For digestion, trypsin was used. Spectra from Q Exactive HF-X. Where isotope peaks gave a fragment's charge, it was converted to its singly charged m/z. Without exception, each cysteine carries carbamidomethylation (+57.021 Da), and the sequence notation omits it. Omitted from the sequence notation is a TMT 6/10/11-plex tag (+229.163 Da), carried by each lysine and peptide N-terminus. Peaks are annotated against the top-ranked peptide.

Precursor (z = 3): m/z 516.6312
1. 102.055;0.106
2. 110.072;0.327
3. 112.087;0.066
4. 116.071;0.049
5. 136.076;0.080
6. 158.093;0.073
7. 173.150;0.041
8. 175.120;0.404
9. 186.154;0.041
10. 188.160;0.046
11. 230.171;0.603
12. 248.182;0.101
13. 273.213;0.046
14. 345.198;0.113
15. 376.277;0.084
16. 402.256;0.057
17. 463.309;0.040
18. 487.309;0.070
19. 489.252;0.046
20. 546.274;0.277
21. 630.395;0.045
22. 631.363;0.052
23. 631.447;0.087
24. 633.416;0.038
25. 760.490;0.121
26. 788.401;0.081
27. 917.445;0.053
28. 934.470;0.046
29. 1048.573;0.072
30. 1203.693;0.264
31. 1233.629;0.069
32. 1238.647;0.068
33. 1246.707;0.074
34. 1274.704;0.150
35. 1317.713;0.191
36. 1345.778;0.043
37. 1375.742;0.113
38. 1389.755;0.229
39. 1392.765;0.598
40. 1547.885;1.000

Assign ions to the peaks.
{"immonium E": 102.055, "immonium R-NH3": 112.087, "y1-NH3": 158.093, "y1": 175.120, "whole tag": 230.171, "b1": 345.198, "b3": 489.252, "b4": 546.274, "y3": 631.447, "y4": 760.490, "b6": 788.401, "b7": 917.445, "y9": 1203.693, "a8": 1246.707, "b8": 1274.704, "precursor": 1547.885}

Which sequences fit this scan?
DGSGLEEKVR [confident]

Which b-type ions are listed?
b1, b3, b4, b6, b7 and b8.

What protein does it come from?
Nuclear autoantigenic sperm protein (NASP, P49321), residues 406 to 415.